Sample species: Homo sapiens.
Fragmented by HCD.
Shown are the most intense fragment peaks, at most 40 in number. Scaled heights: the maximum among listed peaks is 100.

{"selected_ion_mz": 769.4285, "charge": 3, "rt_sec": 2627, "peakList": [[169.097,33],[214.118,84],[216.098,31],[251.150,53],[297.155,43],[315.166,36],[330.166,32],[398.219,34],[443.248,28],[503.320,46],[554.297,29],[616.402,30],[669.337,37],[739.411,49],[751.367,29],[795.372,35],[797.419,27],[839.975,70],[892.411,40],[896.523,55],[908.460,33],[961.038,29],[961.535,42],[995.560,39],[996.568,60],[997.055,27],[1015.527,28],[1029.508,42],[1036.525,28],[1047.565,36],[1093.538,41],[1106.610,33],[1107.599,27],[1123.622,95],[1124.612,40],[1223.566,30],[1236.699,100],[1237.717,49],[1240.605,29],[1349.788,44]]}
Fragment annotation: y5 = 503.32; y6 +I = 616.40; y9 +QNH = 995.56; y10 +Q = 1123.62; y11 +I = 1236.70; y12 +L = 1349.79; y15 2+ +TDL = 839.98; y16 2+ +L = 896.52; y17 2+ +E = 961.04; y18 2+ +A = 996.57; b2 +VN = 214.12; b3 +T = 315.17; b3-H2O = 297.16; b19-NH3 2+ = 1015.53; internal NT = 216.10; internal HI = 251.15; internal LTD = 330.17; internal LTDL = 443.25; y17 2+ isotope = 961.54
Peptide matches:
* VNTAELTDLLIQQNHIGSVIK	near certain, 99%
Molecular formula: C101H172N28O33
Calculated mass: 2305.2642 Da
Error: -0.2 ppm
Explained intensity: 56%
Bonds covered: 11 of 20
Organism: Homo sapiens
Precursor neutral mass: 2305.264 Da